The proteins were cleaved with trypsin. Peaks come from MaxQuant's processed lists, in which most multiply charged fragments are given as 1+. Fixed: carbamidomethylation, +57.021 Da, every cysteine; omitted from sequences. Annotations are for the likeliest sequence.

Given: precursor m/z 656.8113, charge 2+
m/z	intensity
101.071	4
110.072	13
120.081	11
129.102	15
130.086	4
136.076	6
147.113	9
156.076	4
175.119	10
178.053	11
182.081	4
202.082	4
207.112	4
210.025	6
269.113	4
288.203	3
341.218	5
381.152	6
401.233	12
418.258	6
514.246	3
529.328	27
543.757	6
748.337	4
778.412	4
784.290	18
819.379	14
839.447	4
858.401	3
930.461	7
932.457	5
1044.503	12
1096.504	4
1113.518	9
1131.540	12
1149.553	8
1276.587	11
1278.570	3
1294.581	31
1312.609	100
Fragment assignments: 136.08: Y immonium; 182.08: y1; 269.11: y2; 401.23: b3; 514.25: b9-NH3++; 529.33: b4; 784.29: y7; 930.46: b8; 1044.50: b9; 1131.54: b10; 1312.61: p
Suggested sequence: RLMKPGSCNSY
Certainty: very strong, 99%
Theoretical neutral mass: 1311.6064 Da
Cleavage: one end was not made by the enzyme
Residues the ladder does not order: R1-M3, P5-C8